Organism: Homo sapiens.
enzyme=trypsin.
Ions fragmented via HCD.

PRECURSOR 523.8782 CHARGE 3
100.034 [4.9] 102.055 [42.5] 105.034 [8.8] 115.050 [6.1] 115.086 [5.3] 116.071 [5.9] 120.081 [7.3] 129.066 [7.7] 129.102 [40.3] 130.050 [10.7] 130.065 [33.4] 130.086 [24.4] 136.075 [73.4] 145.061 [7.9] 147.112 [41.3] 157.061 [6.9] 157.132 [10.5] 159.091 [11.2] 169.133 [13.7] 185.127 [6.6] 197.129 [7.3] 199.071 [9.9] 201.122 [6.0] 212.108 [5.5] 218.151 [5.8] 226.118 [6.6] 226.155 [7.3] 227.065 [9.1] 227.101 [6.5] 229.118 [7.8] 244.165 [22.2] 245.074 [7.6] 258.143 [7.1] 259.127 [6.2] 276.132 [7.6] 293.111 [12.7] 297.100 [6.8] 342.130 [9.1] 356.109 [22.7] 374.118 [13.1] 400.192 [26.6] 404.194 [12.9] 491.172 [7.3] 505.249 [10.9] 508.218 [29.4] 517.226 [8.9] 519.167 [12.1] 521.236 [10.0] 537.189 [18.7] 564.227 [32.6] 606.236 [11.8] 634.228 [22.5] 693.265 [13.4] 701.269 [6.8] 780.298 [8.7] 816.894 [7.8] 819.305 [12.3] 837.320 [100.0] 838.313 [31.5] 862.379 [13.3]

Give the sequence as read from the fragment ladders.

Precursor m/z 523.8782 at 3+ works out to 1568.613 Da neutral mass.

y ions read from the C-terminal end; the starting point is water plus a proton (19.018):
y1 147.112: +128.094 = K
y2 244.165: +97.053 = P
y3 404.194: +160.029 = C(+57.02)
y4 564.227: +160.033 = C(+57.02)
y5 693.265: +129.038 = E
y6 780.298: +87.033 = S
y7 837.320: +57.022 = G
Delta (MH+ - last y): 732.30 = a stretch that the mass alone does not identify

With a proton (1.007) as the starting point, the b ladder from the N-terminus reads:
b2 245.074: +244.067 = possibly D + E
b3 374.118: +129.044 = E
b5 634.228: +260.110 = possibly L/I + M(+15.99), or P + Y

Between the cleavages of b 634.228 and y 837.320, by the precursor mass: 99.08 = V

These steps get as far as [244.067 Da]E[260.110 Da]VGSEC[Carbamidomethyl]C[Carbamidomethyl]PK, leaving the gaps open.

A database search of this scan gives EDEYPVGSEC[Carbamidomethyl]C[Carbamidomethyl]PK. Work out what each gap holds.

- ED: calculated 244.070, observed 244.067
- YP: calculated 260.116, observed 260.110
Total: 1568.612 Da calculated, 1568.613 Da from the precursor.

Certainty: almost certain, 99%
Identified fragments: 837.320 is y7, 136.075 is imm(Y), 102.055 is a1, 147.112 is y1, 129.102 is y1-H2O, 564.227 is y4, 508.218 is y9-H2O^2+, 130.086 is y1-NH3, 356.109 is b3-H2O, 634.228 is b5, 244.165 is y2, 169.133 is internal PV-CO, 693.265 is y5, 374.118 is b3, 404.194 is y3, 293.111 is internal EY, 819.305 is y7-H2O, 519.167 is b4-H2O, 606.236 is a5, 227.065 is b2-H2O, 517.226 is y9^2+, 780.298 is y6, 145.061 is internal GS, 245.074 is b2, 197.129 is internal PV, 226.155 is y2-H2O